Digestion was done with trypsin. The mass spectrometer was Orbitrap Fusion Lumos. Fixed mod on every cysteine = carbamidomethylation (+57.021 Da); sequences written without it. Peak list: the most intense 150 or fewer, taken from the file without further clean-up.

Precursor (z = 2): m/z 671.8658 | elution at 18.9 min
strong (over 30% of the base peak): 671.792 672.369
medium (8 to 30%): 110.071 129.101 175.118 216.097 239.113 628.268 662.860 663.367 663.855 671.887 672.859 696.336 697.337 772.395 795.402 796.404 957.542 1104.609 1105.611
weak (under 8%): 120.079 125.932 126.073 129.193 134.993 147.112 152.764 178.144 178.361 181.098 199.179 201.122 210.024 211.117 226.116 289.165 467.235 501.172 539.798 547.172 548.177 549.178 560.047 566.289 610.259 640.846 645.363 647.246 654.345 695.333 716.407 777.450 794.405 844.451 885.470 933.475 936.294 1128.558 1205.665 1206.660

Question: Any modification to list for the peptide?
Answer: No reportable modification.

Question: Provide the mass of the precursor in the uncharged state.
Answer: (m/z − 1.00728) × 2 = 1341.717 Da.

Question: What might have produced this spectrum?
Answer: HTFLQAGLSVGGR
Match probability: 0.99

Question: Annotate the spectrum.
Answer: 110.071 is H immonium | 120.079 is F immonium | 175.118 is y1+ | 211.117 is a2+ | 239.113 is b2+ | 289.165 is y3+ | 645.363 is y7+ | 662.860 is p-H2O++ | 663.367 is p-H2O++ iso1 | 716.407 is y8+ | 844.451 is y9+ | 957.542 is y10+ | 1104.609 is y11+ | 1105.611 is y11+ iso1 | 1205.665 is y12+ | 1206.660 is y12+ iso1